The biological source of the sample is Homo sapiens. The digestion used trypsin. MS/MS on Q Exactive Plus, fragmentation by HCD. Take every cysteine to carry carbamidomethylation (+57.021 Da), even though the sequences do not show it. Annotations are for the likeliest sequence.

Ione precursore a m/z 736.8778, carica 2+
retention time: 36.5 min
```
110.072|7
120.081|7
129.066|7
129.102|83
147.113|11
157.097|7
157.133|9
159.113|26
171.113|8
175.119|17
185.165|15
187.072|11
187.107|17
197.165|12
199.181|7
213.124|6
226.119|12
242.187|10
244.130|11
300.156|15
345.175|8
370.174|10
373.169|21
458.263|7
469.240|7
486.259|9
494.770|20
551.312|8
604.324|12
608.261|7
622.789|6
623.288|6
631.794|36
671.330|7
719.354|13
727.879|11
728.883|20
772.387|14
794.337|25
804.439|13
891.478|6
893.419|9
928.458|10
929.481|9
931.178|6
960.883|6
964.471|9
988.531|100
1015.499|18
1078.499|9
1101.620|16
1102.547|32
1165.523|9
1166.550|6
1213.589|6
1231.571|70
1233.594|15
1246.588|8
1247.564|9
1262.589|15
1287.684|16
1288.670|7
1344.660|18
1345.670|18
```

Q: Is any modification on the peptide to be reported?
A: None.

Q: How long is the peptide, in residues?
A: A total of 12 residues.

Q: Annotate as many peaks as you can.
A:
175.12	y1 +R
671.33	y4 +YFW
772.39	y5 +T
928.46	y7 +GV
1015.50	y8 +S
1102.55	y9 +S
1231.57	y10 +E
1344.66	y11 +I
242.19	b2 +KI
458.26	b4 +ES
727.88	prec-H2O 2+
226.12	internal SGV-H2O
244.13	internal SGV
345.18	internal SGVT
120.08	immonium F
1345.67	y11 isotope

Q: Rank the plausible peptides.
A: KIESSGVTYFWR (very strong, 99%)

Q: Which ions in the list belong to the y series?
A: y1, y4, y5, y7, y8, y9, y10 and y11.

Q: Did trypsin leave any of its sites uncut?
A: The enzyme failed to cut after K1, giving a count of 1.

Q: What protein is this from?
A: General transcription factor 3C polypeptide 4 (GTF3C4, Q9UKN8), residues 564 to 575.

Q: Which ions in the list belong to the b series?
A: b2 and b4.